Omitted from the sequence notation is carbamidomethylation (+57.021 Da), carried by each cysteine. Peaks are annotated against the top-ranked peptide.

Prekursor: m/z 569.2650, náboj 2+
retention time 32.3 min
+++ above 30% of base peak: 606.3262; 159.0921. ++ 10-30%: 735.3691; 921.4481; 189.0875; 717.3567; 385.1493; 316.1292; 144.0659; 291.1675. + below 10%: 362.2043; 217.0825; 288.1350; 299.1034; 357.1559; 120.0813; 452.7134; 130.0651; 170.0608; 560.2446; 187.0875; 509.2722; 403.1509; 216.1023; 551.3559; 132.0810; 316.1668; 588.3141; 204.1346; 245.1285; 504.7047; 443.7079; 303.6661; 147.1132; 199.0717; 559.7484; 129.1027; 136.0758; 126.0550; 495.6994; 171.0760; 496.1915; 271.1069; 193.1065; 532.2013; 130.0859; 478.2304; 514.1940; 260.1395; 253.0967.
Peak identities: 120.0813 imm(F) | 129.1027 y1-H2O | 130.0859 y1-NH3 | 147.1132 y1 | 159.0921 imm(W) | 189.0875 a2 | 199.0717 b2-H2O | 204.1346 y2 | 217.0825 b2 | 245.1285 int(PF) | 260.1395 int(TW-CO) | 288.1350 int(TW) | 291.1675 y3 | 303.6661 y6++ | 316.1292 int(WE) | 316.1668 int(PFA) | 362.2043 y4 | 385.1493 b3-H2O | 452.7134 y8-NH3++ | 509.2722 y5 | 514.1940 b4-H2O | 532.2013 b4 | 588.3141 y6-H2O | 606.3262 y6 | 717.3567 y7-H2O | 735.3691 y7 | 921.4481 y8
Likeliest peptide: DTWEPFASGK, 99%
Modified residues: none | Elemental formula: C52H72N12O17 | Theoretical neutral mass: 1136.5138 Da | Intensity explained: 80% | Backbone bonds with an ion: 8 of 9 | Source protein: Transthyretin (TTR, P02766) | Residues: 59-68 | Species: Homo sapiens | Precursor neutral mass: 1136.515 Da | Order not shown by the fragments: D1-T2

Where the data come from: The analysed material came from Homo sapiens. Conditions of this sample: material: saliva; clinical group: healthy. MS2 fragmentation method: HCD.